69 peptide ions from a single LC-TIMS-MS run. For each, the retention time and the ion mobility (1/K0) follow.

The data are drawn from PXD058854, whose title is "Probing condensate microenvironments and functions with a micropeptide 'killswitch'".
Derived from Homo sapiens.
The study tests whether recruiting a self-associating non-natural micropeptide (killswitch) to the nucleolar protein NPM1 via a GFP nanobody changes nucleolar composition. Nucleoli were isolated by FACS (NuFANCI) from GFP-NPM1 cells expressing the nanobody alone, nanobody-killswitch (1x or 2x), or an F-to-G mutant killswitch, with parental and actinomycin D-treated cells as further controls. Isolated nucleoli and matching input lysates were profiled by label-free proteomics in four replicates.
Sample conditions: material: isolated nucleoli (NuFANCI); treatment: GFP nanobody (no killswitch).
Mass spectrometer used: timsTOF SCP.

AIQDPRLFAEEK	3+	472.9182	28.7	0.780
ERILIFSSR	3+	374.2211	33.4	0.729
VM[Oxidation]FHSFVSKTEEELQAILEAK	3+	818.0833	56.6	0.984
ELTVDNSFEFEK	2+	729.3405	37.2	0.996
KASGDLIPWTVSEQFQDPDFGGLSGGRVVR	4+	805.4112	50.1	0.989
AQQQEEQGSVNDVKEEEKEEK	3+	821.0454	13.4	0.985
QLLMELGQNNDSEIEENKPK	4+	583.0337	35.2	0.862
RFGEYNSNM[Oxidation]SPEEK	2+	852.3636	15.1	1.064
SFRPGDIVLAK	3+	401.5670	31.8	0.772
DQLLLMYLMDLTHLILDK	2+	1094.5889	65.4	1.376
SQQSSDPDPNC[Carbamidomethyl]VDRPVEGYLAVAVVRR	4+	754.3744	39.1	0.953
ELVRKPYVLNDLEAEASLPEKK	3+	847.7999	37.8	1.067
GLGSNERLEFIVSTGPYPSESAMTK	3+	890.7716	43.0	1.007
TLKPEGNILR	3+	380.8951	22.7	0.739
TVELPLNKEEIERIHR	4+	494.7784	32.2	0.750
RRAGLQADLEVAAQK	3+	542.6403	23.2	0.794
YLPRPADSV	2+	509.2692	24.7	0.833
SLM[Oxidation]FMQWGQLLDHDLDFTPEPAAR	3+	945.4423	61.3	1.019
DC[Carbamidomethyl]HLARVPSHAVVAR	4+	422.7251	18.2	0.788
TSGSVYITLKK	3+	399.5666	23.5	0.726
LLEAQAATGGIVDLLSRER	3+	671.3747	49.3	0.987
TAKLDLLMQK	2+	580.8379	30.9	0.916
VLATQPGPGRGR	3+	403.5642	12.6	0.722
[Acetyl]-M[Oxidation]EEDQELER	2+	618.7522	18.5	0.917
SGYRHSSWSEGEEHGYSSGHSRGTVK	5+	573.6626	12.4	0.865
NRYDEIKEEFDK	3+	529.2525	25.1	0.805
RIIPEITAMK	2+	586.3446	32.2	0.910
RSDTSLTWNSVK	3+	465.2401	24.6	0.786
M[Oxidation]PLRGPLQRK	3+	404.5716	13.6	0.705
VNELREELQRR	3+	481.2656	18.2	0.738
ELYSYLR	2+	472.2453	30.2	0.832
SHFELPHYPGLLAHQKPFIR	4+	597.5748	38.9	0.893
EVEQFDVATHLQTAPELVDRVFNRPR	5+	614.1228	48.1	0.871
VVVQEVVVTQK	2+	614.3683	26.9	0.951
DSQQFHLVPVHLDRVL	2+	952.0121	46.1	1.177
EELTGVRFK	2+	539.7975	23.7	0.865
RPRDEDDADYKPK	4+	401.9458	10.9	0.732
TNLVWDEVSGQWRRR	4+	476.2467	38.0	0.737
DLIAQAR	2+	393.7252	19.7	0.768
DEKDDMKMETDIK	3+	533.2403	19.6	0.828
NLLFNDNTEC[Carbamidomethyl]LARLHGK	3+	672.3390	36.0	0.909
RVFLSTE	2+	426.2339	23.9	0.765
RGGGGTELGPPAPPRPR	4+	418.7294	19.1	0.726
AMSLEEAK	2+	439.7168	17.7	0.780
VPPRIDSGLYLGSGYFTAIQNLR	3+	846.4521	53.1	0.965
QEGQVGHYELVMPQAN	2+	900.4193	34.9	1.091
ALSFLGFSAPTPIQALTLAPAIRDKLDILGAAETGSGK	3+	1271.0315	62.9	1.243
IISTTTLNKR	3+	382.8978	17.3	0.712
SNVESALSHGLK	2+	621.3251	24.7	0.953
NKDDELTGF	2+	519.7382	27.5	0.856
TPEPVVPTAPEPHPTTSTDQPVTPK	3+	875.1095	29.5	0.988
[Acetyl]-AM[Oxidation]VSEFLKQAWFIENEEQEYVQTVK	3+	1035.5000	63.0	1.234
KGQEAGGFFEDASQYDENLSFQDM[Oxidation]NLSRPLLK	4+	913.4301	46.2	1.057
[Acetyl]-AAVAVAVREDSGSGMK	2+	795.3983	34.1	1.103
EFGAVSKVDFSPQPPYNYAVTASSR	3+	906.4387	41.3	0.998
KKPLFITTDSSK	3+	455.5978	18.5	0.765
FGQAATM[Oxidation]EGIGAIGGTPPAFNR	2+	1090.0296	39.7	1.210
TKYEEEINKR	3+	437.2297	12.0	0.739
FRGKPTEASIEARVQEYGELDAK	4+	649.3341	30.9	0.965
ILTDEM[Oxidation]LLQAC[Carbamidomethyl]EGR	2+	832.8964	35.4	1.055
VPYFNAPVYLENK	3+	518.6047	42.4	0.813
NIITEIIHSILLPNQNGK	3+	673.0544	63.7	0.892
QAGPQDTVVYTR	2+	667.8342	20.8	0.959
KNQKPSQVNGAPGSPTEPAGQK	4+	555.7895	12.9	0.872
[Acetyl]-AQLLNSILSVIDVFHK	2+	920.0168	66.1	1.200
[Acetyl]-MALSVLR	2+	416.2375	41.0	0.772
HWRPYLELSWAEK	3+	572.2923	40.6	0.879
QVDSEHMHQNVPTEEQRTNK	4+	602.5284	12.7	0.870
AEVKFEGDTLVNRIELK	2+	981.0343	38.5	1.244